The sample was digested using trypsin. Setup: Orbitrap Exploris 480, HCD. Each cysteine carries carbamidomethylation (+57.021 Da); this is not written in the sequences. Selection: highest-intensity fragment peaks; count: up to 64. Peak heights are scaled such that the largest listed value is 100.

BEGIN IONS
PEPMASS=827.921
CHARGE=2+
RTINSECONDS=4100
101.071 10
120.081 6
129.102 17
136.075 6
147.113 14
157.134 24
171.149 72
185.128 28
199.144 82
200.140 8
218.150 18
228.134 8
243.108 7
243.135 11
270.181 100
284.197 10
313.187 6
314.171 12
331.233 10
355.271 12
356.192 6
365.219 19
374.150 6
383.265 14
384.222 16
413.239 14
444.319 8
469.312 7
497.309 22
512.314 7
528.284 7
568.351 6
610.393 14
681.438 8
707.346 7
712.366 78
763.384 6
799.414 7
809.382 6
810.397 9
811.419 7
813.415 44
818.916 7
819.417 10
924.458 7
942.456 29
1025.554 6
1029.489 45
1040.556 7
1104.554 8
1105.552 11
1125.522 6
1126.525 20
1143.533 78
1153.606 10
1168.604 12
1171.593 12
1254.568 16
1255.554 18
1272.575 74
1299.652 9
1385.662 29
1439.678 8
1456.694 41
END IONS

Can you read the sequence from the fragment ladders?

Precursor m/z 827.921, charge 2+, neutral mass 1653.827 Da.

The y ions, taken from the C-terminus, build up from water plus a proton (19.018):
y1 147.113: +128.095 = K
y2 218.150: +71.037 = A
y3 365.219: +147.069 = F
y4 528.284: +163.065 = Y
y6 712.366: +184.082 = a gap consistent with P + S
y7 813.415: +101.049 = T
y8 942.456: +129.041 = E
y9 1029.489: +87.033 = S
y10 1143.533: +114.044 = N
y11 1272.575: +129.042 = E
y12 1385.662: +113.087 = L/I
y13 1456.694: +71.032 = A
The whole peptide (MH+) lies 198.14 above the last y ion, matching a mass that would fit V + V

b series, N-terminal residue first, counted from a proton (1.007):
b2 199.144: +198.137 = a mass that would fit V + V
b3 270.181: +71.037 = A
b4 383.265: +113.084 = L/I

Reading, N- to C-terminus: [gap 198.137]ALENSET[gap 184.082]YFAK (unresolved stretches are given as masses). L stands for leucine or isoleucine, which have the same mass.

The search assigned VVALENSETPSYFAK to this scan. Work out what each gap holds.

- VV: calculated 198.137, observed 198.137
- PS: calculated 184.085, observed 184.082
Calculated mass 1653.825 Da; observed 1653.827 Da.

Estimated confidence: firm
Interpreted peaks:
147.113  y(1)
218.150  y(2)
365.219  y(3)
528.284  y(4)
712.366  y(6)
813.415  y(7)
942.456  y(8)
1029.489  y(9)
1143.533  y(10)
1272.575  y(11)
1385.662  y(12)
1456.694  y(13)
199.144  b(2)
270.181  b(3)
383.265  b(4)
129.102  y(1)-H2O
200.140  y(2)-H2O
1125.522  y(10)-H2O
1254.568  y(11)-H2O
1255.554  y(11)-NH3
1439.678  y(13)-NH3
171.149  a(2)
355.271  a(4)
818.916  p-H2O^2
157.134  internal-AL-CO
185.128  internal-AL
243.135  internal-LE
284.197  internal-VAL
314.171  internal-ALE
413.239  internal-VALE
120.081  imm. F
136.075  imm. Y
819.417  p-H2O^2 iso1